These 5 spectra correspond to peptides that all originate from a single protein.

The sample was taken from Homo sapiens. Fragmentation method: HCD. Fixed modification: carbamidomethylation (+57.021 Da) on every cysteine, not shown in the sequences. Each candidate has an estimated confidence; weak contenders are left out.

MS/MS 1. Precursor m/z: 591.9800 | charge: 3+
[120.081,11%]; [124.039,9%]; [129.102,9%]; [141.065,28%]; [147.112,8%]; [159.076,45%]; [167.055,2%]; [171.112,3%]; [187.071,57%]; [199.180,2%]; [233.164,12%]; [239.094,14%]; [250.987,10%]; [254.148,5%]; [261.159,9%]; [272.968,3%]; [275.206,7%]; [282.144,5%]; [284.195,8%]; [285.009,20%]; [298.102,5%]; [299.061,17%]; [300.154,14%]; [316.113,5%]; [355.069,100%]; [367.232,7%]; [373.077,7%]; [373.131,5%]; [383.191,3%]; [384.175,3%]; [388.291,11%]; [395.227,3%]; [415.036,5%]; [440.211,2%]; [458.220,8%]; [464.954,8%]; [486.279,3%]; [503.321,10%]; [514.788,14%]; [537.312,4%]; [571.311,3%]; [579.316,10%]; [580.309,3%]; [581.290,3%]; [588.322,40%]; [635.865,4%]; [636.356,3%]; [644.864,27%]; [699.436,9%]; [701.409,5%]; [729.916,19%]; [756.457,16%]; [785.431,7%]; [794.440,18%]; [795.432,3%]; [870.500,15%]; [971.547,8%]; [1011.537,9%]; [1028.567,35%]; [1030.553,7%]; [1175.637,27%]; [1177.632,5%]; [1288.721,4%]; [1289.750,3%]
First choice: GEEGIIFGTNGPVDLKK, 90%
Assigned peaks: 147.11 -> y1, 275.21 -> y2, 388.29 -> y3, 503.32 -> y4, 699.44 -> y6, 756.46 -> y7, 870.50 -> y8, 971.55 -> y9, 486.28 -> y9²⁺, 1028.57 -> y10, 514.79 -> y10²⁺, 1175.64 -> y11, 588.32 -> y11²⁺, 1288.72 -> y12, 644.86 -> y12²⁺, 701.41 -> y13²⁺, 729.92 -> y14²⁺, 794.44 -> y15²⁺, 187.07 -> b2, 316.11 -> b3, 373.13 -> b4, 129.10 -> y1-H2O, 1011.54 -> y10-NH3, 579.32 -> y11-H2O²⁺, 635.87 -> y12-H2O²⁺, 636.36 -> y12-NH3²⁺, 785.43 -> y15-H2O²⁺, 298.10 -> b3-H2O, 581.29 -> b6-H2O, 159.08 -> a2, 171.11 -> internal GI, 233.16 -> internal IF-CO, 254.15 -> internal GPV, 261.16 -> internal IF, 282.14 -> internal EGI-H2O, 284.20 -> internal GII, 300.15 -> internal EGI, 120.08 -> immonium F

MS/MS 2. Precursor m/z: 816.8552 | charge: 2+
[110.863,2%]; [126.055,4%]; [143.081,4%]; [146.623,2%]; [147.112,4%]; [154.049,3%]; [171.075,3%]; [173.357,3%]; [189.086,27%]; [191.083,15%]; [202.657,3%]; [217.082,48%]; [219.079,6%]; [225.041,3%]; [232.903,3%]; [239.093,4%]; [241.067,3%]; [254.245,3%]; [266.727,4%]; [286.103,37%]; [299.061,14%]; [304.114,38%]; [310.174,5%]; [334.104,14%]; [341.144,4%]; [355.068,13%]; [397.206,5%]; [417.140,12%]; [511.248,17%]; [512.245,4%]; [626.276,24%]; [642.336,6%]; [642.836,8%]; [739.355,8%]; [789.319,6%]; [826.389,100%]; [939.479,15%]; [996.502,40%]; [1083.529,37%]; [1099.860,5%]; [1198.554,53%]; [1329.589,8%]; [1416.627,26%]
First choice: SESMDSGISLDNSYK, 99%
Assigned peaks: 147.11 -> y1, 310.17 -> y2, 397.21 -> y3, 511.25 -> y4, 626.28 -> y5, 739.36 -> y6, 826.39 -> y7, 939.48 -> y8, 996.50 -> y9, 1083.53 -> y10, 1198.55 -> y11, 1329.59 -> y12, 1416.63 -> y13, 217.08 -> b2, 304.11 -> b3, 286.10 -> b3-H2O, 417.14 -> b4-H2O, 789.32 -> b8-H2O, 189.09 -> a2, 191.08 -> internal SM-CO, 219.08 -> internal SM, 334.10 -> internal SMD

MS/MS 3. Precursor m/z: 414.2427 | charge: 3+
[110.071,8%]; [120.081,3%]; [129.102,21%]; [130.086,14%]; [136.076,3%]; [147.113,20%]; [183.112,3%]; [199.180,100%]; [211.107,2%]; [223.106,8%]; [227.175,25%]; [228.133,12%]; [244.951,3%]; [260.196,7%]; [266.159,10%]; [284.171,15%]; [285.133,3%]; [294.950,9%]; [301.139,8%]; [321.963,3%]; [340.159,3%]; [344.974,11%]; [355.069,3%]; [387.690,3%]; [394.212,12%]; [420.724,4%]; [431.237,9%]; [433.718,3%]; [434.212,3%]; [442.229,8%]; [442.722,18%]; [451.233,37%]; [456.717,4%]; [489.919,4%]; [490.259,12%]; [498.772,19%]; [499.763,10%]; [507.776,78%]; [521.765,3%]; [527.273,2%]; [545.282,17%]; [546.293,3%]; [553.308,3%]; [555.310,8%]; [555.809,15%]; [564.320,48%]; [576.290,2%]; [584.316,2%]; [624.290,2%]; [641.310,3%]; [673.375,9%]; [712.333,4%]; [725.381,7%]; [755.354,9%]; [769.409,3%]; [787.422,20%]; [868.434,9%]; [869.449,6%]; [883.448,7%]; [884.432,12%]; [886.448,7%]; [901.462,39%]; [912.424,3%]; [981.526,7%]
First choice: IIINNKNFHK, 99%
Assigned peaks: 147.11 -> y1, 284.17 -> y2, 431.24 -> y3, 545.28 -> y4, 673.38 -> y5, 787.42 -> y6, 394.21 -> y6²⁺, 901.46 -> y7, 451.23 -> y7²⁺, 507.78 -> y8²⁺, 564.32 -> y9²⁺, 227.18 -> b2, 129.10 -> y1-H2O, 130.09 -> y1-NH3, 266.16 -> y2-H2O, 527.27 -> y4-H2O, 884.43 -> y7-NH3, 442.72 -> y7-NH3²⁺, 555.81 -> y9-NH3²⁺, 199.18 -> a2, 228.13 -> internal IN, 285.13 -> internal FH, 110.07 -> immonium H, 120.08 -> immonium F

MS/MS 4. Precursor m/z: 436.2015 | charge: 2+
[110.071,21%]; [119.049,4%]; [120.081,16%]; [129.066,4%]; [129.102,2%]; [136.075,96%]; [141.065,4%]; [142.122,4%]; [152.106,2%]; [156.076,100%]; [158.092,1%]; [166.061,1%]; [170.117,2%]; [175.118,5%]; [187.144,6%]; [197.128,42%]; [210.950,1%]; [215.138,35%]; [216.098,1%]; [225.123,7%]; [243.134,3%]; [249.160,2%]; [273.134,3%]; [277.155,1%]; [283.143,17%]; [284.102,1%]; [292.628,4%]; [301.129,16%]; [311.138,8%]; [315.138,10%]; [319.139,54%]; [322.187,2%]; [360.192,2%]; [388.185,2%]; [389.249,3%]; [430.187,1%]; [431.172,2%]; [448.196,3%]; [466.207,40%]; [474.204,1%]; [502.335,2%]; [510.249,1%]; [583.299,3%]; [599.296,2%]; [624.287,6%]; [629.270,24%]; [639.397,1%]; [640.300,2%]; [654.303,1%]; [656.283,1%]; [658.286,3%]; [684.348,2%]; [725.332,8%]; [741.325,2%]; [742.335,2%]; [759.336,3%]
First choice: ELYFYH, 90%
Assigned peaks: 156.08 -> y1, 319.14 -> y2, 466.21 -> y3, 629.27 -> y4, 315.14 -> y4²⁺, 243.13 -> b2, 301.13 -> y2-H2O, 448.20 -> y3-H2O, 225.12 -> b2-H2O, 388.19 -> b3-H2O, 215.14 -> a2, 249.16 -> internal LY-CO, 277.16 -> internal LY, 283.14 -> internal YF-CO, 311.14 -> internal YF, 474.20 -> internal YFY, 110.07 -> immonium H, 120.08 -> immonium F, 136.08 -> immonium Y

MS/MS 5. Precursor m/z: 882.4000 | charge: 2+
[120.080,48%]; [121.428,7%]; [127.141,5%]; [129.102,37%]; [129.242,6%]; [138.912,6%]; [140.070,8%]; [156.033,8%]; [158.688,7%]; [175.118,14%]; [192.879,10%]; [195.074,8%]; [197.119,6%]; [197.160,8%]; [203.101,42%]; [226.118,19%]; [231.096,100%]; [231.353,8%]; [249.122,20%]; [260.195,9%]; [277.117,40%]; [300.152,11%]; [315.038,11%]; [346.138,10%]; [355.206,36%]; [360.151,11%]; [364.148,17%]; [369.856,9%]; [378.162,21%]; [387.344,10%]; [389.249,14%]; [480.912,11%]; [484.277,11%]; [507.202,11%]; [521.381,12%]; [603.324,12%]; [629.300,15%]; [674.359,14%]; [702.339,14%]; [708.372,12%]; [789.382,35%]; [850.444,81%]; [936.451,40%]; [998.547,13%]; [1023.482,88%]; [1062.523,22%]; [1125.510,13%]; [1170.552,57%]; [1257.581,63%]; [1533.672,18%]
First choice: TEFESFSFDATFHAK, 99%
Assigned peaks: 355.21 -> y3, 603.32 -> y5, 674.36 -> y6, 789.38 -> y7, 936.45 -> y8, 1023.48 -> y9, 1170.55 -> y10, 1257.58 -> y11, 629.30 -> y11²⁺, 1533.67 -> y13, 231.10 -> b2, 378.16 -> b3, 507.20 -> b4, 129.10 -> y1-H2O, 360.15 -> b3-H2O, 203.10 -> a2, 249.12 -> internal TF, 277.12 -> internal EF, 346.14 -> internal FES-H2O, 364.15 -> internal FES, 120.08 -> immonium F

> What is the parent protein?
Caspase-3 (CASP3, P42574).

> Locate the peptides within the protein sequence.
SESMDSGISLDNSYK (24-38), IIINNKNFHK (48-57), GEEGIIFGTNGPVDLKK (122-138), TEFESFSFDATFHAK (245-259), ELYFYH (272-277).

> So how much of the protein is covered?
Coverage by residue: 63 of 277 (23%).